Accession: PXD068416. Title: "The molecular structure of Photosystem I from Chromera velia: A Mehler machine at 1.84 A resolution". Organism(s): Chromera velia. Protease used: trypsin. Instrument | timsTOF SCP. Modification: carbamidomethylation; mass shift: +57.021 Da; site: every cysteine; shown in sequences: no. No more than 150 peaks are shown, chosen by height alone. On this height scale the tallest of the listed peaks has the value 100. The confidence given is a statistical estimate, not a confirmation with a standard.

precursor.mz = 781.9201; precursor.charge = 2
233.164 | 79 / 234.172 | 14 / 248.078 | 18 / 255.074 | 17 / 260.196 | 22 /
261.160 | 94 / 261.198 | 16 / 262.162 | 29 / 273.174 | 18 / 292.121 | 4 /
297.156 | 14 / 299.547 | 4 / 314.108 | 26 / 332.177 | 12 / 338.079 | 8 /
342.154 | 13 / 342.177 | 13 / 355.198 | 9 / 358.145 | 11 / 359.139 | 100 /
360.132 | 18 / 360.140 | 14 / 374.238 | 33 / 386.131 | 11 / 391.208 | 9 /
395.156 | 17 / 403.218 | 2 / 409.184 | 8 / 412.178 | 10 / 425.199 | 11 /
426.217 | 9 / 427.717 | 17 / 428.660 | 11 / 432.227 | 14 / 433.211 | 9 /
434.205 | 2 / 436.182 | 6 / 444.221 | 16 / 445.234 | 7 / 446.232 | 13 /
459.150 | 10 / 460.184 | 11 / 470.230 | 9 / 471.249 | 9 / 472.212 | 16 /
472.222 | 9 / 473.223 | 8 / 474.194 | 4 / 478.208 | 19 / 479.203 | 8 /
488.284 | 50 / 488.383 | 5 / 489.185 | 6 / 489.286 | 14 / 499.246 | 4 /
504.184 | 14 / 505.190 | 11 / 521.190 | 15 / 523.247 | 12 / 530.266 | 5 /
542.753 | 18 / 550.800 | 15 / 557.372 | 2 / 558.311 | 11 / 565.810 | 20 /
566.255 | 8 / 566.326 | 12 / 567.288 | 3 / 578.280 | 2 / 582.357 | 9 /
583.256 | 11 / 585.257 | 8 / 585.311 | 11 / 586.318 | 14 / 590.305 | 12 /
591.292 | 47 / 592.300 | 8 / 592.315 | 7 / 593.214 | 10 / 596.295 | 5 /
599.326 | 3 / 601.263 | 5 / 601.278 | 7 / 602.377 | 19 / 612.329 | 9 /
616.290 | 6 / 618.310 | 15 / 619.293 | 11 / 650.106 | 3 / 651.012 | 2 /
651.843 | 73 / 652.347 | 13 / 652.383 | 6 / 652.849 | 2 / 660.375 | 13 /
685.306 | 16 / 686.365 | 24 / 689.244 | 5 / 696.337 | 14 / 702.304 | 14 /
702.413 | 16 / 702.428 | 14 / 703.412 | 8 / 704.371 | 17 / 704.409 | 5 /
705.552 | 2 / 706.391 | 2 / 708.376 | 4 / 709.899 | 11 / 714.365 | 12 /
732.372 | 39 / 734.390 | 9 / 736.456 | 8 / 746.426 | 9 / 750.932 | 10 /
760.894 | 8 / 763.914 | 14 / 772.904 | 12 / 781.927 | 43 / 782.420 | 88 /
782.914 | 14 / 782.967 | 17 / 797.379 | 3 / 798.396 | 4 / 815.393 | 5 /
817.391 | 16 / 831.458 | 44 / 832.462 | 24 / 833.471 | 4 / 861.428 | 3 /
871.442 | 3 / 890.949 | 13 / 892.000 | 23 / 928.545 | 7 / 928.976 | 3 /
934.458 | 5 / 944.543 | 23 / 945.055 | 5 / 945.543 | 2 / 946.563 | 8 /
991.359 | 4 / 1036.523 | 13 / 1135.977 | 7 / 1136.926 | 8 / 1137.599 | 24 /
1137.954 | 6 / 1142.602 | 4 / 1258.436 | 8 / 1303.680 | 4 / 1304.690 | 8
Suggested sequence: FLN(deam)GWLETINNLK (80%)
Precursor neutral mass: 1561.826 Da
Marked peaks: 261.160 b2+; 233.164 a2+; 651.843 y11++; 488.284 y4+; 591.292 a5+; 831.458 y7+; 732.372 b6+; 374.238 y3+; 262.162 b2+ M+1; 832.462 y7+ M+1; 944.543 y8+; 260.196 y2+; 565.810 y9++; 702.413 y6+; 489.286 y4+ M+1; 652.347 y11++ M+1; 342.177 internal-INN; 714.365 b6-H2O+; 772.904 parent-H2O++; 619.293 b5+; 585.311 y10-H2O++; 471.249 y4-NH3+; 433.211 b4+; 472.222 internal-LN(deam)GW; 703.412 y6+ M+1; 592.300 a5+ M+1; 601.278 b5-H2O+; 530.266 internal-WLET; 708.376 y12++; 833.471 y7+ M+2; 861.428 b7+; 945.543 y8+ M+1; 652.849 y11++ M+2